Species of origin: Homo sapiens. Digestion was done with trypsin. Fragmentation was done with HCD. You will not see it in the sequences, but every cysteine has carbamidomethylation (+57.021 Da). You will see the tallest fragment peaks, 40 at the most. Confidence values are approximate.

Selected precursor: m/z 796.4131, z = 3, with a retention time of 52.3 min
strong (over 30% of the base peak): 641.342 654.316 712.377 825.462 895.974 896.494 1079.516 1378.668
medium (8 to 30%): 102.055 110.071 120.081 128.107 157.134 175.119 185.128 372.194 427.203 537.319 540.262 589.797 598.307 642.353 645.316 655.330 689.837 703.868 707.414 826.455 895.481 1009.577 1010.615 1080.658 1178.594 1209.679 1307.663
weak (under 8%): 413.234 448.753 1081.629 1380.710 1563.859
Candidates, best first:
1. [Acetyl]-LSFAHPPSAEVEAIALATLHDR (99%)
Monoisotopic mass: 2386.2281 Da | Mass error: -4.5 ppm | Matched intensity: 79% | Source protein: Phosphoribosylformylglycinamidine synthase (PFAS, O15067) | Residues: 127-148
Fragment assignments: y8 at 896.494 | y7 at 825.462 | y6 at 712.377 | b12++ at 654.316 | b13 at 1378.668 | b10 at 1079.516 | y5 at 641.342 | b13++ at 689.837 | y17++ at 895.481 | y9 at 1009.577 | b10++ at 540.262 | y3 at 427.203 | b11++ at 589.797 | b11 at 1178.594 | H immonium at 110.071 | E immonium at 102.055 | y1 at 175.119 | a1 at 128.107 | int. AI-CO at 157.134 | b5 at 598.307 | y11 at 1209.679 | int. AI at 185.128 | F immonium at 120.081 | b12-H2O++ at 645.316 | b3-H2O at 372.194 | y8++ at 448.753 | y7++ at 413.234